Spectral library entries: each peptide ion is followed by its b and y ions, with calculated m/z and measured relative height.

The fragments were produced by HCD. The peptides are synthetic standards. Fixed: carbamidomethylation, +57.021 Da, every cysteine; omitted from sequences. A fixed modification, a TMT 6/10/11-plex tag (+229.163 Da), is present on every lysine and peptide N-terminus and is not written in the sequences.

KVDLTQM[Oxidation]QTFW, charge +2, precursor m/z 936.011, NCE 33
205.097|42 "y1"
352.166|46 "y2"
453.213|3 "y3"
508.331|24 "b5^2"
572.361|100 "b6^2"
581.272|3 "y4"
587.428|30 "b1"
645.878|70 "b7^2"
686.497|13 "b2"
709.908|93 "b8^2"
760.431|62 "b9^2"
801.523|57 "b3"
833.966|15 "b10^2"
914.608|18 "b4"
1015.655|21 "b5"
1143.714|30 "b6"
1290.749|6 "b7"
1418.808|3 "b8"
1519.855|1 "b9"

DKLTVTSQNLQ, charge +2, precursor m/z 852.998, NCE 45
147.076|73 "y1"
260.160|14 "y2"
345.197|100 "b1"
508.331|55 "b5^2"
558.855|47 "b6^2"
602.371|24 "b7^2"
666.400|9 "b8^2"
702.455|45 "b2"
723.422|5 "b9^2"
815.539|28 "b3"
916.587|32 "b4"
1015.655|11 "b5"
1116.703|7 "b6"
1203.735|3 "b7"

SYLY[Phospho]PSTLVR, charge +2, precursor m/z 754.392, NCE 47
175.119|100 "y1"
274.187|17 "y2"
317.202|63 "b1"
387.271|15 "y3"
480.266|76 "b2"
488.319|9 "y4"
575.351|7 "y5"
593.350|91 "b3"
672.404|22 "y6"
836.379|35 "b4"
915.434|2 "y7"
1028.518|1 "y8"
1191.581|2 "y9"

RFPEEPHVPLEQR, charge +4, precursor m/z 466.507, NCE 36
175.119|11 "y1"
193.639|2 "b1^2"
303.178|27 "y2"
321.682|30 "y5^2"
374.868|7 "b7^3"
380.221|17 "b4^2"
386.271|2 "b1"
432.220|21 "y3"
444.742|48 "b5^2"
493.269|100 "b6^2"
533.340|2 "b2"
545.304|33 "y4"
561.798|81 "b7^2"
611.333|3 "b8^2"
642.357|93 "y5"
741.425|4 "y6"
759.435|4 "b4"
888.478|10 "b5"
985.530|4 "b6"

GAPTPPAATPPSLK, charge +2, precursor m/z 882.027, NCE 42
287.192|65 "b1"
358.229|100 "b2"
376.276|42 "y1"
455.282|17 "b3"
489.360|16 "y2"
556.329|47 "b4"
576.392|16 "y3"
604.366|3 "y10^2"
673.445|38 "y4"
770.497|83 "y5"
821.472|7 "b7"
871.545|7 "y6"
892.509|6 "b8"
942.582|2 "y7"
993.557|3 "b9"
1013.619|1 "y8"
1110.672|2 "y9"
1207.725|2 "y10"

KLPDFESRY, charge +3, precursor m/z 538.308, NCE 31
182.081|7 "y1"
294.218|17 "b1^2"
338.182|2 "y2"
350.760|31 "b2^2"
425.214|40 "y3"
456.800|100 "b4^2"
457.206|5 "y7^2"
530.334|15 "b5^2"
554.257|2 "y4"
587.428|5 "b1"
594.855|76 "b6^2"
638.371|14 "b7^2"
700.512|3 "b2"
701.325|52 "y5"
816.352|4 "y6"
913.405|36 "y7"
1026.489|5 "y8"

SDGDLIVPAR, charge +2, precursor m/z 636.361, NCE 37
175.119|78 "y1"
246.156|3 "y2"
317.202|13 "b1"
343.209|41 "y3"
432.229|42 "b2"
442.277|16 "y4"
489.251|3 "b3"
555.361|8 "y5"
604.278|100 "b4"
668.445|86 "y6"
717.362|89 "b5"
783.472|4 "y7"
830.446|91 "b6"
840.494|57 "y8"
929.514|47 "b7"
955.521|13 "y9"
1026.567|2 "b8"

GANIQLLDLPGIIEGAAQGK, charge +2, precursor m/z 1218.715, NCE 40
287.192|8 "b1"
358.229|17 "b2"
376.276|35 "y1"
433.297|32 "y2"
472.272|60 "b3"
561.356|21 "y3"
585.356|39 "b4"
632.393|20 "y4"
703.430|12 "y5"
713.414|79 "b5"
760.451|26 "y6"
826.498|37 "b6"
889.494|20 "y7"
939.582|19 "b7"
1002.578|15 "y8"
1054.609|100 "b8"
1115.662|6 "y9"
1167.693|18 "b9"
1172.684|6 "y10"
1269.736|49 "y11"
1321.768|3 "b11"
1382.820|13 "y12"
1497.847|8 "y13"
1610.932|4 "y14"

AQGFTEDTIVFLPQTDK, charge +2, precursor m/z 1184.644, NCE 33
301.207|16 "b1"
376.276|56 "y1"
429.266|18 "b2"
486.287|10 "b3"
491.303|9 "y2"
592.350|16 "y3"
633.356|14 "b4"
720.409|3 "y4"
734.403|8 "b5"
817.462|100 "y5"
863.446|9 "b6"
930.546|18 "y6"
978.473|32 "b7"
1077.614|15 "y7"
1079.521|22 "b8"
1176.683|13 "y8"
1192.605|21 "b9"
1291.673|28 "b10"
1390.814|2 "y10"
1438.742|18 "b11"
1551.826|12 "b12"

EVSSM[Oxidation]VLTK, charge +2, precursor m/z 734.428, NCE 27
359.213|100 "b1"
376.276|100 "y1"
458.281|100 "b2"
477.323|50 "y2"
590.407|50 "y3"

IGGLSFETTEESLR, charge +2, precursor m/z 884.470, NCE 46
175.119|100 "y1"
288.203|16 "y2"
343.254|36 "b1"
375.235|42 "y3"
400.276|25 "b2"
457.297|47 "b3"
504.278|26 "y4"
570.381|30 "b4"
633.320|6 "y5"
657.413|43 "b5"
734.368|4 "y6"
804.482|16 "b6"
835.416|9 "y7"
933.524|14 "b7"
964.458|2 "y8"
1034.572|3 "b8"
1111.527|3 "y9"
1198.559|1 "y10"
1264.662|1 "b10"
1425.686|1 "y13"

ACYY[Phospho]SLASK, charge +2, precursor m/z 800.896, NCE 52
301.207|100 "b1"
376.276|28 "y1"
461.238|98 "b2"
463.308|26 "y2"
534.345|18 "y3"
624.301|43 "b3"
647.429|6 "y4"
734.461|7 "y5"
867.331|7 "b4"
954.363|9 "b5"